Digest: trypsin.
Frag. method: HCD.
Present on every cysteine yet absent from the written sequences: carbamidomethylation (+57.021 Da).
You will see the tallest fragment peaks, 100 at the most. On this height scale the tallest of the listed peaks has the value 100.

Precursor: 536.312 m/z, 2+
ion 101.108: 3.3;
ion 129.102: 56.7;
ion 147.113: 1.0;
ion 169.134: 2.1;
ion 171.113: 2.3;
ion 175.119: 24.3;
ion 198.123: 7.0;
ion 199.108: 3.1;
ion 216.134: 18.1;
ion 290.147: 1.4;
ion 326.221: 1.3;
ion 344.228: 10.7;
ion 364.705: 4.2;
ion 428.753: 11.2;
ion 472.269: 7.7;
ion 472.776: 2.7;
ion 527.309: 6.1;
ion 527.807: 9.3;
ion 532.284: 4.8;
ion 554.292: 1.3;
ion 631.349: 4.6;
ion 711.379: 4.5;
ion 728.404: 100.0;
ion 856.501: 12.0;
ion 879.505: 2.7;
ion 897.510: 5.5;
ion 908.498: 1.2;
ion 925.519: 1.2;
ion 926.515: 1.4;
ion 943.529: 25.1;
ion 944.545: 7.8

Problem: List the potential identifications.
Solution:
* KSKPVNKDR | 0.90

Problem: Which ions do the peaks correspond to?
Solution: [(101.108, "a1"), (175.119, "y1"), (198.123, "b2-H2O"), (199.108, "b2-NH3"), (216.134, "b2"), (290.147, "y2"), (326.221, "b3-H2O"), (344.228, "b3"), (364.705, "y6 2+"), (428.753, "y7 2+"), (472.269, "y8 2+"), (527.309, "prec-H2O 2+"), (527.807, "prec-NH3 2+"), (532.284, "y4"), (554.292, "PVNKD internal"), (631.349, "y5"), (711.379, "y6-NH3"), (728.404, "y6"), (856.501, "y7"), (879.505, "b8-H2O"), (897.510, "b8"), (925.519, "y8-H2O"), (943.529, "y8")]

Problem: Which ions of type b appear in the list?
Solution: b2, b3 and b8.